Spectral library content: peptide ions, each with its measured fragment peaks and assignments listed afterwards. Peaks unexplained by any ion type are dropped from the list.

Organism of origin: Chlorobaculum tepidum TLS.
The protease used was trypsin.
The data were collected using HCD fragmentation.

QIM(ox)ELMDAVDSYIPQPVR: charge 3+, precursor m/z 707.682
```
197.1282,52 (int. PV)
214.1548,43 (a2)
226.1183,109 (int. PQ)
277.0851,46 (int. M(ox)E)
298.6794,99 (y5²⁺)
354.2141,88 (y3-NH3)
371.2402,183 (y3)
372.1592,63 (b3-NH3)
390.1687,44 (int. IM(ox)E)
501.2017,70 (b4-NH3)
596.3515,999 (y5)
614.2884,48 (b5-NH3)
631.3129,92 (b5)
709.4359,175 (y6)
859.3704,48 (b7-H2O)
872.4974,86 (y7)
877.3769,76 (b7)
930.4059,53 (b8-H2O)
948.4142,121 (b8)
959.5298,106 (y8)
1074.5555,177 (y9)
```
Est. probability: 0.99

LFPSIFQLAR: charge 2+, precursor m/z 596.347
```
185.0919,316 (int. PS)
201.1236,33 (int. SI)
233.1647,565 (a2)
246.1558,65 (y2)
261.1597,98 (b2)
276.1342,43 (int. FQ)
280.1655,142 (int. PSI-H2O)
298.1759,100 (int. PSI)
359.2404,75 (y3)
389.2181,29 (int. IFQ)
466.2716,455 (y8²⁺)
487.2986,176 (y4)
539.8063,37 (y9²⁺)
634.3669,625 (y5)
686.3839,32 (int. PSIFQL)
747.4500,484 (y6)
816.4708,49 (y7-H2O)
834.4821,737 (y7)
913.5253,33 (y8-H2O)
914.5170,50 (y8-NH3)
931.5342,999 (y8)
```
Est. probability: 0.99

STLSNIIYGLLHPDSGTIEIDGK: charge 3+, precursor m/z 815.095
```
187.1070,114 (y2-NH3)
189.0868,219 (b2)
199.1804,97 (int. II-CO)
200.1394,145 (int. NI-CO)
201.1230,175 (int. LS)
202.0821,210 (int. SN)
204.1340,334 (y2)
227.1750,135 (int. II)
228.1342,132 (int. NI)
229.1182,111 (int. ID)
284.1602,404 (b3-H2O)
315.1663,270 (int. LSN)
319.1604,310 (y3)
371.1922,107 (b4-H2O)
432.2458,116 (y4)
447.2620,164 (int. IIYG)
561.2894,199 (y5)
857.9343,170 (y16²⁺)
914.4781,194 (y17²⁺)
919.4761,195 (y9)
1131.5538,999 (y11)
1268.6051,150 (y12)
1381.7004,142 (y13)
```
Est. probability: 0.99

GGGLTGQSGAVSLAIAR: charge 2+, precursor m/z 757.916
```
228.1342,81 (int. GGL)
246.1561,126 (y2)
257.1607,192 (a4)
273.1194,76 (int. GQS)
285.1553,98 (b4)
358.2091,96 (a5)
359.2404,85 (y3)
386.2036,104 (b5)
430.2772,109 (y4)
630.3936,294 (y6)
729.4617,269 (y7)
748.9068,107 (parent-H2O²⁺)
800.4982,145 (y8)
857.5205,488 (y9)
944.5522,999 (y10)
1055.5835,83 (y11-NH3)
1072.6111,237 (y11)
1112.6057,81 (y12-NH3)
1129.6318,800 (y12)
1230.6792,505 (y13)
```
Est. probability: 0.99